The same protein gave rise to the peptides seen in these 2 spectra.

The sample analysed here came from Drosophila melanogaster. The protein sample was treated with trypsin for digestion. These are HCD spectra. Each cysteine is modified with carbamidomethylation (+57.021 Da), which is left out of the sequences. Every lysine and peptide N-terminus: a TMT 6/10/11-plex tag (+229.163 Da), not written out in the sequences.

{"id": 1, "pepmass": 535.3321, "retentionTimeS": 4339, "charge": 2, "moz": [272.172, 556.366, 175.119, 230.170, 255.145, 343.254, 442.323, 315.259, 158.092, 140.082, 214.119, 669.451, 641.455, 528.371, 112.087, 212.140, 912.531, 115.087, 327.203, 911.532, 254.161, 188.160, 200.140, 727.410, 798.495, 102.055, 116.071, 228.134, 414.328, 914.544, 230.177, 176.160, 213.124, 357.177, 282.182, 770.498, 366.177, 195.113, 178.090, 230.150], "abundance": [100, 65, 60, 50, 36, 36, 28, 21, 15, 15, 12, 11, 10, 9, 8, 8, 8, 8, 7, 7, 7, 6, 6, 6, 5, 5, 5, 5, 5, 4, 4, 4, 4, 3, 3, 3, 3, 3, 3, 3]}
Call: LVNLEPR [99%]
What each peak is:
102.055 E immonium
112.087 R-NH3 immonium
158.092 y1-NH3
175.119 y1
200.140 NL-CO internal
214.119 VN internal
228.134 NL internal
230.170 whole tag
254.161 y2-H2O
255.145 y2-NH3
272.172 y2
315.259 a1
327.203 VNL internal
343.254 b1
357.177 NLE internal
414.328 a2
442.323 b2
528.371 a3
556.366 b3
641.455 a4
669.451 b4
727.410 y6
770.498 a5
798.495 b5

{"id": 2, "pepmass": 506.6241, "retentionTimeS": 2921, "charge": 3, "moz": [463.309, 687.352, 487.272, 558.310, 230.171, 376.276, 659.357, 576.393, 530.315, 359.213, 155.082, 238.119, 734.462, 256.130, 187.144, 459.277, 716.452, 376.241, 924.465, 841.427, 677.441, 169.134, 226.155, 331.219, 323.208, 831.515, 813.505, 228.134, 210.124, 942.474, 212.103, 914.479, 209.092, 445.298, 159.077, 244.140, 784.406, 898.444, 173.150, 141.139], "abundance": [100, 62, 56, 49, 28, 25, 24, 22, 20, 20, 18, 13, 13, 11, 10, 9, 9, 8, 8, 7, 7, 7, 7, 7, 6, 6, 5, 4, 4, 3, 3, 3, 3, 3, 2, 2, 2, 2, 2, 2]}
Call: EQAEPGTISK [99%]
What each peak is:
155.082 PG internal
159.077 GT internal
230.171 whole tag
238.119 PGT-H2O internal
256.130 PGT internal
331.219 a1
359.213 b1
376.276 y1
445.298 y2-H2O
459.277 a2
463.309 y2
487.272 b2
530.315 a3
558.310 b3
576.393 y3
659.357 a4
677.441 y4
687.352 b4
716.452 y5-H2O
734.462 y5
784.406 b5
813.505 y6-H2O
831.515 y6
841.427 b6
914.479 a7
924.465 b7-H2O
942.474 b7

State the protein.
Recombination repair protein 1 (Rrp1, P27864).

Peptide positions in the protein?
EQAEPGTISK (195-204), LVNLEPR (541-547).

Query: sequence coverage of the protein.
covered=17; length=679 residues; coverage=3%